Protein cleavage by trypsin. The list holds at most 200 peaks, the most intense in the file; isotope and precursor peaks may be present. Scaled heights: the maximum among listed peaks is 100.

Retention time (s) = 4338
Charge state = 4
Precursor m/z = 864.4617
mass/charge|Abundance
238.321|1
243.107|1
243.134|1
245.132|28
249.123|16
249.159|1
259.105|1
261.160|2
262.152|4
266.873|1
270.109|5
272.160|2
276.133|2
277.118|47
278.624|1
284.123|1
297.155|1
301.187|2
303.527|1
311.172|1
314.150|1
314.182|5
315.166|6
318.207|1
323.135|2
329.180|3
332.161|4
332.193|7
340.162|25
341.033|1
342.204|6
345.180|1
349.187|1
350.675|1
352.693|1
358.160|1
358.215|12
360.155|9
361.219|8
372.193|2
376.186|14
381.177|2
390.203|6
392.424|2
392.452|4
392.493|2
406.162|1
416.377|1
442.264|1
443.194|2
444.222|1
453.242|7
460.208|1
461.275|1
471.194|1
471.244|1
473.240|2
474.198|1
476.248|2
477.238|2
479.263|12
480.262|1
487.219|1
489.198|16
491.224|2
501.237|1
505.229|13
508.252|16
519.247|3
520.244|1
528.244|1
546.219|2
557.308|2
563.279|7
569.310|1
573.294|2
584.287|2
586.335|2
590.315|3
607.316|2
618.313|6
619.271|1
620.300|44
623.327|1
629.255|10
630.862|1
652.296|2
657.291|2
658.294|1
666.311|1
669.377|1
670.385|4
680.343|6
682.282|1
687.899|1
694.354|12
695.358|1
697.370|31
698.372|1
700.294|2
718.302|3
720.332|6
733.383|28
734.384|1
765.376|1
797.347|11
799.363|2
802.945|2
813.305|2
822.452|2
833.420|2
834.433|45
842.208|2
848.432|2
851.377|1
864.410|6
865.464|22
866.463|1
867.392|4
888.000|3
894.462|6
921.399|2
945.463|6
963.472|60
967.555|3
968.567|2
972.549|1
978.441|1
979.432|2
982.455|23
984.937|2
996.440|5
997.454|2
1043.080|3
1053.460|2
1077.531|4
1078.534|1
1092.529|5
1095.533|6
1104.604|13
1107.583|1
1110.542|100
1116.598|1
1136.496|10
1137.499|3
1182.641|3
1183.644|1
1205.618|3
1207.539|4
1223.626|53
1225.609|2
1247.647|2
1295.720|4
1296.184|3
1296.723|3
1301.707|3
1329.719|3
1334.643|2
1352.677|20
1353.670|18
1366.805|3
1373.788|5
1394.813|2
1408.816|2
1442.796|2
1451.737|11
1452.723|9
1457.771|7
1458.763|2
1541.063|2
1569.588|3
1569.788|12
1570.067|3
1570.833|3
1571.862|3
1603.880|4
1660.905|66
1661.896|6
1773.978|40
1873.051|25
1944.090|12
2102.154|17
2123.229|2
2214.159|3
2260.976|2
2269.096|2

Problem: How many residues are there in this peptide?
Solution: 32 residues in total.

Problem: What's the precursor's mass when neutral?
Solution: Neutral mass: 3453.818 Da; formula: (m/z − 1.00728) × 4.

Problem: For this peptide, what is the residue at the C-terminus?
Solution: It is lysine (K).

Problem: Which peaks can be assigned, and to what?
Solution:
m/z 332.193: y3+
m/z 479.263: y4+
m/z 607.316: y5+
m/z 694.354: y6+
m/z 894.462: y8+
m/z 1104.604: y10+
m/z 630.862: y11++
m/z 1373.788: y12+
m/z 1603.880: y14+
m/z 1660.905: y15+
m/z 1773.978: y16+
m/z 1873.051: y17+
m/z 1944.090: y18+
m/z 972.549: y18++
m/z 2102.154: y20+
m/z 245.132: b2+
m/z 358.215: b3+
m/z 569.310: b5+
m/z 697.370: b6+
m/z 1077.531: b10+
m/z 314.182: y3-H2O+
m/z 315.166: y3-NH3+
m/z 1043.080: y20-NH3++
m/z 2214.159: y21-NH3+
m/z 1107.583: y21-NH3++
m/z 680.343: b6-NH3+
m/z 848.432: b8-NH3+
m/z 669.377: a6+
m/z 272.160: internal TAV
m/z 284.123: internal APD
m/z 297.155: internal QPA
m/z 311.172: internal LSQ-H2O
m/z 329.180: internal LSQ
m/z 340.162: internal PNQ
m/z 360.155: internal PDF
m/z 381.177: internal PAPD
m/z 453.242: internal LPNQ
m/z 476.248: internal LSQF
m/z 489.198: internal PDFE
m/z 491.224: internal SQFQ
m/z 508.252: internal PNQPA
m/z 528.244: internal PAPDF
m/z 546.219: internal PDFEG
m/z 657.291: internal PAPDFE
m/z 480.262: y4+ iso1
m/z 658.294: internal PAPDFE iso1
m/z 695.358: y6+ iso1
m/z 698.372: b6+ iso1
m/z 1078.534: b10+ iso1
m/z 1661.896: y15+ iso1

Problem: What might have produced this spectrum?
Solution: MLLPNQPAPDFEGTAVIGTELRPISLSQFQGK (prob. 0.90)

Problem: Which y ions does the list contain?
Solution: y3, y4, y5, y6, y8, y10, y11, y12, y14, y15, y16, y17, y18 and y20.

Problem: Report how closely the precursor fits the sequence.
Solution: The m/z calculates to 864.4564, so the error is +6.1 ppm.

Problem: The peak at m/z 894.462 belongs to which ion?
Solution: m/z 894.462: y8+, the last 8 residues (SLSQFQGK), charge 1+.

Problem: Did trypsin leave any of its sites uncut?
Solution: Missed sites: 0.